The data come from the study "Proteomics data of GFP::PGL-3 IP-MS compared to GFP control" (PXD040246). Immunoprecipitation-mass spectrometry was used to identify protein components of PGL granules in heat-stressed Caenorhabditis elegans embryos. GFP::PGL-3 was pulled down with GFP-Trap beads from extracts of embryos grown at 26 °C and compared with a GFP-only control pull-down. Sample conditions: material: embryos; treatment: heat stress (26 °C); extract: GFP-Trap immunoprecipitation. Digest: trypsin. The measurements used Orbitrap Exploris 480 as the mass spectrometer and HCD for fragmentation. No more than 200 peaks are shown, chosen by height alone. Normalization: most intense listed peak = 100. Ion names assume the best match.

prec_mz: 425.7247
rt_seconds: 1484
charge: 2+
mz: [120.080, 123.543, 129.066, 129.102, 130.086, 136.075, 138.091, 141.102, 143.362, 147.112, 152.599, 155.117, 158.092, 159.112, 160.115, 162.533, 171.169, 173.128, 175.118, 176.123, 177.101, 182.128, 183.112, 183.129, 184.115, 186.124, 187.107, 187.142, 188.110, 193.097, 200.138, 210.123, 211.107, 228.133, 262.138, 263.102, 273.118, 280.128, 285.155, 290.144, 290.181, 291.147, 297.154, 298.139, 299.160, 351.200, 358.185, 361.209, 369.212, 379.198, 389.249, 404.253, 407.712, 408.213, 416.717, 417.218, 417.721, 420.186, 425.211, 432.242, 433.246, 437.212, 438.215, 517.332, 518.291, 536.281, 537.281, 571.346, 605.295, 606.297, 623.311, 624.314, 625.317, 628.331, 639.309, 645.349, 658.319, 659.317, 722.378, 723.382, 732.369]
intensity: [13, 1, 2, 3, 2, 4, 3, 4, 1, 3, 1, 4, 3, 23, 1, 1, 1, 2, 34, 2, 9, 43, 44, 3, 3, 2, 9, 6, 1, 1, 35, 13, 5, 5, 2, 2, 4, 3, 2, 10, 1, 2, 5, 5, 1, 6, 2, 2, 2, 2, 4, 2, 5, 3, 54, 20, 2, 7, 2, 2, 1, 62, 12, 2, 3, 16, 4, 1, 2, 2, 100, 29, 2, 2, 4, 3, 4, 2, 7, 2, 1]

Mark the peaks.
immonium F at 120.080; y1-NH3 at 158.092; int. VS-CO at 159.112; int. VS-CO isotope at 160.115; y1 at 175.118; y1 isotope at 176.123; int. VS at 187.107; int. VS isotope at 188.110; a2 at 200.138; b2-H2O at 210.123; b2-NH3 at 211.107; b2 at 228.133; int. FD at 263.102; y2-NH3 at 273.118; y2 at 290.144; y2 isotope at 291.147; b3-H2O at 297.154; b3-NH3 at 298.139; prec-H2O(2+) at 416.717; prec-H2O(2+) isotope at 417.218; prec-H2O(2+) 2nd isotope at 417.721; y3-NH3 at 420.186; y3 at 437.212; y3 isotope at 438.215; y4 at 536.281; y4 isotope at 537.281; y5-H2O at 605.295; y5-H2O isotope at 606.297; y5 at 623.311; y5 isotope at 624.314; y5 2nd isotope at 625.317; b6-H2O at 658.319; b6-H2O isotope at 659.317; y6 at 722.378; y6 isotope at 723.382

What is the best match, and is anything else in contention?
QVSVFDR
Probability correct: 99%